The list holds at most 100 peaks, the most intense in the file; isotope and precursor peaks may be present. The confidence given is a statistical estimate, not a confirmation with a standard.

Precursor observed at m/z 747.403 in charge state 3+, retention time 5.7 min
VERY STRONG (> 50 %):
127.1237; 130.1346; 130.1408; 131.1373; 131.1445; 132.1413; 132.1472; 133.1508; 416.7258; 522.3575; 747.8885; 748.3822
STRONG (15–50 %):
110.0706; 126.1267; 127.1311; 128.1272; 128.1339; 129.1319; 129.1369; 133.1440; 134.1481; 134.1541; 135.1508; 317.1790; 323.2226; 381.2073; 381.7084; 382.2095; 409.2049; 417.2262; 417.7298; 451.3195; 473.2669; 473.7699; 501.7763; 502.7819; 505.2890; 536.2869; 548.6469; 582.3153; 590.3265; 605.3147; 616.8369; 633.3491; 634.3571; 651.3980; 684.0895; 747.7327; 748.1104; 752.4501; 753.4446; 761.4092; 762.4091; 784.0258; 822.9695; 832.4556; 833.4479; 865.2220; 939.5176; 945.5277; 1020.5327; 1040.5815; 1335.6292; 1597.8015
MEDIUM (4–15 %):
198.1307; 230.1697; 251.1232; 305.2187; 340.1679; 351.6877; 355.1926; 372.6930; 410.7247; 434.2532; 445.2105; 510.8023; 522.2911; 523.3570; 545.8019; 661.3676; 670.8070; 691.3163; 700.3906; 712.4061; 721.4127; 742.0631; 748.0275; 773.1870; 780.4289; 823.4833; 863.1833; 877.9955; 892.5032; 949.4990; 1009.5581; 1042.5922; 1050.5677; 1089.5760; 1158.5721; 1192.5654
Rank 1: [TMTpro]-EAQQALGSAAADATEAK[TMTpro] (99%)
Modified residues: a TMTpro tag on the N-terminus and a TMTpro tag on K17
Theoretical neutral mass: 2239.1941 Da
Explained intensity: 49%
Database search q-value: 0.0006
Protein: Laminin subunit gamma-1 (LAMC1, P11047)
Species: Homo sapiens
Measured neutral mass: 2239.187 Da
Order not shown by the fragments: G7-S8, A11-D12
Explained peaks: y1 = 451.3195 | y2 = 522.3575 | y3 = 651.3980 | y4 = 752.4501 | y5 = 823.4833 | y7 = 1009.5581 | b1 = 434.2532 | b2 = 505.2890 | b3 = 633.3491 | b4 = 761.4092 | b5 = 832.4556 | b6 = 945.5277 | b8 = 1089.5760 | reporter = 126.1267 | reporter = 127.1237 | reporter = 127.1311 | reporter = 128.1272 | reporter = 128.1339 | reporter = 129.1319 | reporter = 129.1369 | reporter = 130.1346 | reporter = 130.1408 | reporter = 131.1373 | reporter = 131.1445 | reporter = 132.1413 | reporter = 132.1472 | reporter = 133.1440 | reporter = 133.1508 | reporter = 134.1481 | reporter = 134.1541 | reporter = 135.1508 | y2 isotope = 523.3570 | b3 isotope = 634.3571

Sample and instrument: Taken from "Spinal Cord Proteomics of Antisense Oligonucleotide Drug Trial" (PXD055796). organism=Homo sapiens. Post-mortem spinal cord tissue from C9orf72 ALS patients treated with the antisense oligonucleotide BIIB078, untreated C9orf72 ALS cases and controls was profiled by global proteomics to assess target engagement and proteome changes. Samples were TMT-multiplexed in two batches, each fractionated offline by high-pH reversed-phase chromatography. Digestion was done with trypsin. The peptide ions were fragmented by HCD; the mass spectrometer was Orbitrap Astral.